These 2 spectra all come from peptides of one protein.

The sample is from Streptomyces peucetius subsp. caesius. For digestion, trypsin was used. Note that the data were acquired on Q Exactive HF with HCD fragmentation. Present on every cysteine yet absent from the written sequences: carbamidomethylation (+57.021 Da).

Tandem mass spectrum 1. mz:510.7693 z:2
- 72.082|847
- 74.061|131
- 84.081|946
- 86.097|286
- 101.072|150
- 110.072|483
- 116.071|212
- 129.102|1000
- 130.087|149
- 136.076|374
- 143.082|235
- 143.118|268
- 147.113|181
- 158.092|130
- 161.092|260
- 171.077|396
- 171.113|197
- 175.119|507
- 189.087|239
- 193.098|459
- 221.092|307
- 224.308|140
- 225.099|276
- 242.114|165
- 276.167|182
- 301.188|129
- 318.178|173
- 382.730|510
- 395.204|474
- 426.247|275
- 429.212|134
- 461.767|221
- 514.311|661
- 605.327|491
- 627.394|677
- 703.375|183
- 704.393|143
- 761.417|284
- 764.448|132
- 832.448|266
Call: STAGVTVETR (prob. 99%)
Fragment annotation:
- 72.082|847 (immonium V)
- 74.061|131 (immonium T)
- 84.081|946 (unassigned)
- 86.097|286 (unassigned)
- 101.072|150 (unassigned)
- 110.072|483 (unassigned)
- 116.071|212 (unassigned)
- 129.102|1000 (unassigned)
- 130.087|149 (unassigned)
- 136.076|374 (unassigned)
- 143.082|235 (unassigned)
- 143.118|268 (unassigned)
- 147.113|181 (unassigned)
- 158.092|130 (y1-NH3)
- 161.092|260 (a2)
- 171.077|396 (b2-H2O)
- 171.113|197 (unassigned)
- 175.119|507 (y1)
- 189.087|239 (b2)
- 193.098|459 (unassigned)
- 221.092|307 (unassigned)
- 224.308|140 (unassigned)
- 225.099|276 (unassigned)
- 242.114|165 (b3-H2O)
- 276.167|182 (y2)
- 301.188|129 (unassigned)
- 318.178|173 (unassigned)
- 382.730|510 (unassigned)
- 395.204|474 (unassigned)
- 426.247|275 (unassigned)
- 429.212|134 (unassigned)
- 461.767|221 (unassigned)
- 514.311|661 (unassigned)
- 605.327|491 (y5)
- 627.394|677 (unassigned)
- 703.375|183 (unassigned)
- 704.393|143 (y6)
- 761.417|284 (y7)
- 764.448|132 (unassigned)
- 832.448|266 (y8)

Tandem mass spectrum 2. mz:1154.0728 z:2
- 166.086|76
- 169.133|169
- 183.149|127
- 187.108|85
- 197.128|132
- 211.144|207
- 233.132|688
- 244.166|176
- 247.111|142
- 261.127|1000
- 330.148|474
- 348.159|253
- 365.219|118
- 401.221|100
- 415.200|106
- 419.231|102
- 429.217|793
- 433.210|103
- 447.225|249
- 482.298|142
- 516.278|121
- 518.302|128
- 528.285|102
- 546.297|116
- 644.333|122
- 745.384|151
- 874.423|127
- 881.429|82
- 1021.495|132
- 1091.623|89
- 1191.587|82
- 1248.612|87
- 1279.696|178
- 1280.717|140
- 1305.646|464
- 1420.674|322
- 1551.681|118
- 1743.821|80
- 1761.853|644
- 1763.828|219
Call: M(ox)LSVVPLMN(deam)GGGLFETGAGGSAPK (prob. 99%)
Fragment annotation:
- 166.086|76 (unassigned)
- 169.133|169 (unassigned)
- 183.149|127 (int PL-CO)
- 187.108|85 (int SV)
- 197.128|132 (b2-CH4SO)
- 211.144|207 (int PL)
- 233.132|688 (a2)
- 244.166|176 (y2)
- 247.111|142 (unassigned)
- 261.127|1000 (b2)
- 330.148|474 (b3-H2O)
- 348.159|253 (b3)
- 365.219|118 (unassigned)
- 401.221|100 (unassigned)
- 415.200|106 (unassigned)
- 419.231|102 (a4)
- 429.217|793 (b4-H2O)
- 433.210|103 (unassigned)
- 447.225|249 (b4)
- 482.298|142 (b5-CH4SO)
- 516.278|121 (y6)
- 518.302|128 (a5)
- 528.285|102 (b5-H2O)
- 546.297|116 (b5)
- 644.333|122 (y8)
- 745.384|151 (y9)
- 874.423|127 (y10)
- 881.429|82 (y19++)
- 1021.495|132 (y11)
- 1091.623|89 (unassigned)
- 1191.587|82 (y13)
- 1248.612|87 (y14)
- 1279.696|178 (unassigned)
- 1280.717|140 (unassigned)
- 1305.646|464 (y15)
- 1420.674|322 (y16)
- 1551.681|118 (unassigned)
- 1743.821|80 (y19-H2O)
- 1761.853|644 (y19)
- 1763.828|219 (unassigned)

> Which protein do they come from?
Isocitrate dehydrogenase [NADP] (OGH68_02870, A0ABY6I0M4).

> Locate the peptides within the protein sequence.
STAGVTVETR (31-40), MLSVVPLMNGGGLFETGAGGSAPK (563-586).

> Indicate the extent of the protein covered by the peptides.
That is 34 of 739 residues, so 5%.